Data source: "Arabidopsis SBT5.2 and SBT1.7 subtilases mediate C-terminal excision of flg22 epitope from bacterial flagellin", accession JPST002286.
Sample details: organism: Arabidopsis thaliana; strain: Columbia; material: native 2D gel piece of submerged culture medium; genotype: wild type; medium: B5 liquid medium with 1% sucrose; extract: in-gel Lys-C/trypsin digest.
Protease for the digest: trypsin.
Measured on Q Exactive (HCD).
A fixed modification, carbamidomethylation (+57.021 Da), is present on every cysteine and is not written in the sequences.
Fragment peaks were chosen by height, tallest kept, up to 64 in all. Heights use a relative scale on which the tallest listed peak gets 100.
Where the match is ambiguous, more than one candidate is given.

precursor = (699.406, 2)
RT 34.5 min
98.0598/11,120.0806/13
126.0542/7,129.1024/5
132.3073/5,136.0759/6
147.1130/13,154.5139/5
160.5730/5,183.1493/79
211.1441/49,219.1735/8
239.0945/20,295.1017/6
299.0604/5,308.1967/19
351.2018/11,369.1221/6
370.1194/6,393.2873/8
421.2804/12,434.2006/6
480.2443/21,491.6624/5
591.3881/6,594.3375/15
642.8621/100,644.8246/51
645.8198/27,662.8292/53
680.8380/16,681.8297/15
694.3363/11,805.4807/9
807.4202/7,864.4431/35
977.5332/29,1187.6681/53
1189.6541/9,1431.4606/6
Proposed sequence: IPPIIGLVDEGFK
Confidence: 0.99
Elemental formula: C67H108N14O18 | Calculated mass: 1396.7966 Da | Share of listed intensity explained: 63% | Backbone bonds with an ion: 10 of 12 | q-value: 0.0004 | Neutral mass: 1396.797 Da
Ion assignments: 120.0806 Imm-F, 129.1024 y_1-H2O, 147.1130 y_1, 183.1493 a_2, 211.1441 b_2, 308.1967 b_3, 351.2018 y_3, 393.2873 a_4, 421.2804 b_4, 480.2443 y_4, 591.3881 b_6, 594.3375 y_11^2, 642.8621 y_12^2, 694.3363 y_6, 807.4202 y_7, 864.4431 y_8, 977.5332 y_9, 1187.6681 y_11